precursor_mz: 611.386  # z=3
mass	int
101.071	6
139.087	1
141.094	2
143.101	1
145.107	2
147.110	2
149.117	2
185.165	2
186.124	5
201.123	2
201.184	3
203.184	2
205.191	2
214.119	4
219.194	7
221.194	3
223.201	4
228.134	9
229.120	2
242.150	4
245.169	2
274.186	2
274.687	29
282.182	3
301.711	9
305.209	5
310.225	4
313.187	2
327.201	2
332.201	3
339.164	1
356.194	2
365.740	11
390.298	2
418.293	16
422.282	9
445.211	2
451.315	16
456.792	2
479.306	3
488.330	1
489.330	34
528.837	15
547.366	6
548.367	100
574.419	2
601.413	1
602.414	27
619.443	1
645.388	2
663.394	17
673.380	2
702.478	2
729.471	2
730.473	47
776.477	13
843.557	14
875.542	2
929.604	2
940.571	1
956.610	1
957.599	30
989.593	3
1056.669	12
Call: (+304.21)-LALQLNVIDPK(+304.21)
How sure: secure, 99%
Molecular formula: C70[13C]14H146N20[15N]2O22; Calculated mass: 1831.1392 Da; Matched intensity: 78%; Protein match: Mg-protoporphyrin IX chelatase (chlI, A0A6B9XTZ5); Protein's organism: Phaeodactylum tricornutum; Neutral mass: 1831.136 Da; Order not fixed by the main ion series: none
Fragment matches: 548.367 y2; 730.473 b4; 489.330 b2; 957.599 b6; 274.687 y2++; 602.414 b3; 663.394 y3; 451.315 y1; 418.293 b1; 843.557 b5; 776.477 y4; 1056.669 b7; 228.134 internal LN; 101.071 Q immonium; 186.124 internal NV-CO; 305.209 intact tag; 242.150 internal LQ; 214.119 internal NV; 332.201 y3++; 989.593 y6; 313.187 internal ALQ; 702.478 a4; 327.201 internal LNV; 574.419 a3; 875.542 y5; 929.604 a6; 390.298 a1; 645.388 y3-H2O; 940.571 b6-NH3

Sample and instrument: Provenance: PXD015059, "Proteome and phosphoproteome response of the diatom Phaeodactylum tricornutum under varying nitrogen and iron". The biological material was derived from Phaeodactylum tricornutum. The sample: material: cells. Proteolysis was carried out with trypsin. The peptides were measured on LTQ Orbitrap Velos.